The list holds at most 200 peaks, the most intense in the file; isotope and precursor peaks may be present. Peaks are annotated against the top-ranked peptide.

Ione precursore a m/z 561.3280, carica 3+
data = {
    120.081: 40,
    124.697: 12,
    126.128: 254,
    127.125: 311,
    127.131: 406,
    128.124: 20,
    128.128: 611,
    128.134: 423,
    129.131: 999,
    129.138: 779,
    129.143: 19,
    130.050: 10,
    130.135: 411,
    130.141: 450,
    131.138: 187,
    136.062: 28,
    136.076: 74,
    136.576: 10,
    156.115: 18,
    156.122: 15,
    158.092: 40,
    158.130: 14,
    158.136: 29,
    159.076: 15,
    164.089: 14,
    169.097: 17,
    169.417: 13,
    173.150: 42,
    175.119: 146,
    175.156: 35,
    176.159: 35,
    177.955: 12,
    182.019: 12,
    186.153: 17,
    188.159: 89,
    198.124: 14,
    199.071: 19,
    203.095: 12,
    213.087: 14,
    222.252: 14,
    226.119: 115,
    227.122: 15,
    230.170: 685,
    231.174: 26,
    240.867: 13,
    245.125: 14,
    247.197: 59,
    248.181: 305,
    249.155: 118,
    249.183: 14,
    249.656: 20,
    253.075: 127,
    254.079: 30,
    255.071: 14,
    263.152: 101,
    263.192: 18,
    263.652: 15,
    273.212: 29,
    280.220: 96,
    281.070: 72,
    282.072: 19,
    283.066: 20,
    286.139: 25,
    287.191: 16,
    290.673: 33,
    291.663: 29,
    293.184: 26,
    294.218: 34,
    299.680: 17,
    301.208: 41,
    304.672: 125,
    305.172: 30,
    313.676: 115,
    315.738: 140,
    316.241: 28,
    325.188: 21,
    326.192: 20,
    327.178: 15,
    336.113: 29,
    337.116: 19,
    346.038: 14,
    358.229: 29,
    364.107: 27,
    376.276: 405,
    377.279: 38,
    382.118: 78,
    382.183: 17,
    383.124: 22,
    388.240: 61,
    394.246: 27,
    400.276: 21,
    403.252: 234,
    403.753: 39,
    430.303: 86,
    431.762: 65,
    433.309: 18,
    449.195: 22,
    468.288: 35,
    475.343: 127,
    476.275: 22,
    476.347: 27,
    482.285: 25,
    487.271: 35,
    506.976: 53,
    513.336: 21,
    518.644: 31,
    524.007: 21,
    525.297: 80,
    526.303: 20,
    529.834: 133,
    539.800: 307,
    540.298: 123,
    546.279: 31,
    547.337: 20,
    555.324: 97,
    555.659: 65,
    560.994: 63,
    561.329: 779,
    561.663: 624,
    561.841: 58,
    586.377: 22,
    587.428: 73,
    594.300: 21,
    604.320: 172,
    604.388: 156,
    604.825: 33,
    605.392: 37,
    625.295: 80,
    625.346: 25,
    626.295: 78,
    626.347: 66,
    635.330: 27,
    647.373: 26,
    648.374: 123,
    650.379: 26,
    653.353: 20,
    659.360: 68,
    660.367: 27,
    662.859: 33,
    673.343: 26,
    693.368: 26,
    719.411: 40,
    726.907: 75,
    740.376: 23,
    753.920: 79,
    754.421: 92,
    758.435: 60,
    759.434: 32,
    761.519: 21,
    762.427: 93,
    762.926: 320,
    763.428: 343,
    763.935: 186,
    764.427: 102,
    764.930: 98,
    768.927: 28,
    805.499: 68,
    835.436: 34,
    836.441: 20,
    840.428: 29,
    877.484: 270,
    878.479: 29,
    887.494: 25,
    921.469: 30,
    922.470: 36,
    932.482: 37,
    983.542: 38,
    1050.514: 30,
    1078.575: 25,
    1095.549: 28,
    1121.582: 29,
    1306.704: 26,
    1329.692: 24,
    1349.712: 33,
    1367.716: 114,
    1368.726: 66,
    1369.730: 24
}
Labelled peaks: 376.276 = y1; 475.343 = y2; 604.388 = y3; 719.411 = y4; 877.484 = y6; 1095.549 = y7; 587.428 = b1; 294.218 = b1^2; 805.499 = b2; 403.252 = b2^2; 431.762 = b3^2; 482.285 = b4^2; 539.800 = b5^2; 604.320 = b6^2; 1306.704 = b7; 586.377 = y3-H2O; 394.246 = b2-H2O^2; 555.324 = precursor-H2O^3; 561.329 = precursor^3; 230.170 = intact tag; 126.128 = tag reporter; 127.125 = tag reporter; 127.131 = tag reporter; 128.124 = tag reporter; 128.128 = tag reporter; 128.134 = tag reporter; 129.131 = tag reporter; 129.138 = tag reporter; 129.143 = tag reporter; 130.135 = tag reporter; 130.141 = tag reporter; 131.138 = tag reporter; 231.174 = intact tag isotope; 377.279 = y1 isotope; 403.753 = b2^2 isotope; 476.347 = y2 isotope; 540.298 = b5^2 isotope; 555.659 = precursor-H2O^3 isotope; 561.663 = precursor^3 isotope; 604.825 = b6^2 isotope; 605.392 = y3 isotope; 878.479 = y6 isotope
Proposed peptide: (+229.16)-K(+229.16)W(+31.99)GTDEVK(+229.16) - highly likely
Molecular formula: C67[13C]12H127N14[15N]3O22
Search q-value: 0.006
Taxon: Homo sapiens

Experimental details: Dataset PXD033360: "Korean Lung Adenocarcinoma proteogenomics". Biological source: Homo sapiens. Conditions of this sample: material: lung tissue; clinical group: never-smoker lung adenocarcinoma without EGFR or ALK alteration; extract: tryptic peptides, high-pH reversed-phase fraction, global proteome; fraction: 2. Proteolysis: trypsin. The fragmentation method was HCD, and the measurements were made on Q Exactive.